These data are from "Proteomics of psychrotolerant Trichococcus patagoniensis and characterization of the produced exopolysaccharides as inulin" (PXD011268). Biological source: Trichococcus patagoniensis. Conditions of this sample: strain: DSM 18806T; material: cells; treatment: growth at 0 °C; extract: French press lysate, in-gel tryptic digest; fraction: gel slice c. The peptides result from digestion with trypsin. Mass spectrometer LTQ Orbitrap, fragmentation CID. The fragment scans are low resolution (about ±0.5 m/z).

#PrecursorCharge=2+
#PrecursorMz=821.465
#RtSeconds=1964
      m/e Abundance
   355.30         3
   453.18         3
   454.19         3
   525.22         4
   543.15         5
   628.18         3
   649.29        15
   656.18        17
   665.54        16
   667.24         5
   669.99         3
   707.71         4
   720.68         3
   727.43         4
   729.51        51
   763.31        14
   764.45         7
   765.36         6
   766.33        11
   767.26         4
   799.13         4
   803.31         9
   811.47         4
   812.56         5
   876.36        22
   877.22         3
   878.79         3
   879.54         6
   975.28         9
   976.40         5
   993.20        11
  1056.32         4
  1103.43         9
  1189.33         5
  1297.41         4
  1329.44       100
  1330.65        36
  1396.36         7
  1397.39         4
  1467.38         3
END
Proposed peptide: IAKPEQVINPVFMR
Probability correct: 99%
Modified residues: none; Monoisotopic mass: 1640.9072 Da; Cleavages seen: 8 of 13; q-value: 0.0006; Protein's organism: Trichococcus patagoniensis; Measured neutral mass: 1640.915 Da; Residues the ladder does not order: I1-A2, P4-E5, P10-V11, F12-R14
Peaks accounted for: 453.18 [y3], 763.31 [y6], 876.36 [y7], 975.28 [y8], 1103.43 [y9], 1329.44 [y11], 665.54 [y11^2+], 729.51 [y12^2+], 667.24 [b6], 766.33 [b7], 879.54 [b8], 993.20 [b9], 656.18 [y11-H2O^2+], 649.29 [y5 or b6-H2O], 812.56 [precursor-H2O^2+], 764.45 [y6 isotope], 767.26 [b7 isotope], 877.22 [y7 isotope]